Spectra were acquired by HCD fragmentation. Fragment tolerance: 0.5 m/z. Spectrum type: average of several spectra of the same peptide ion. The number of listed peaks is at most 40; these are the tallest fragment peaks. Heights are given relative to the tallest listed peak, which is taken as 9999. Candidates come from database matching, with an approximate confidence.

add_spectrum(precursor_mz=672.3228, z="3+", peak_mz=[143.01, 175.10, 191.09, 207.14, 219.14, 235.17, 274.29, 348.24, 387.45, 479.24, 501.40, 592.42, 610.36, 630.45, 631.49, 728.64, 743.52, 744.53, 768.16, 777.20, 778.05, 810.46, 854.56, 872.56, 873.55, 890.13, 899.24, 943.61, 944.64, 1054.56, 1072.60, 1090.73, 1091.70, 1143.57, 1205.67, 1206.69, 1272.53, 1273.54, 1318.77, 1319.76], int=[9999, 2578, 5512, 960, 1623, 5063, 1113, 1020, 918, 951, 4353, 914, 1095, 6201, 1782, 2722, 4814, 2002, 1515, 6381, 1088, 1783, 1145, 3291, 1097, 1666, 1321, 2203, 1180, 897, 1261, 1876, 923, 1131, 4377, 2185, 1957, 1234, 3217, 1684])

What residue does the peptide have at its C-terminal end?
R, that is, arginine.

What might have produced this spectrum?
SMEDPHLDFAELENIVR
Estimated confidence: 99%

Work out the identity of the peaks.
y1: 175.10
a2: 191.09
b2: 219.14
y2: 274.29
b3: 348.24
y3: 387.45
y4: 501.40
y5: 630.45
y5 iso1: 631.49
y12^2: 728.64
y6: 743.52
y6 iso1: 744.53
y13-H2O^2: 768.16
y13^2: 777.20
b7: 810.46
y7-H2O: 854.56
y7: 872.56
y7 iso1: 873.55
y15-H2O^2: 890.13
y15^2: 899.24
y8: 943.61
y8 iso1: 944.64
b9-H2O: 1054.56
b9: 1072.60
y9: 1090.73
y9 iso1: 1091.70
b10: 1143.57
y10: 1205.67
y10 iso1: 1206.69
b11: 1272.53
b11 iso1: 1273.54
y11: 1318.77
y11 iso1: 1319.76

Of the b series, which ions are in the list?
b2, b3, b7, b9, b10 and b11.

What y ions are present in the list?
y1, y2, y3, y4, y5, y6, y7, y8, y9, y10, y11, y12, y13 and y15.

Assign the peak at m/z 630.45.
The peak at m/z 630.45 is y5: the last 5 residues (ENIVR), charge 1+.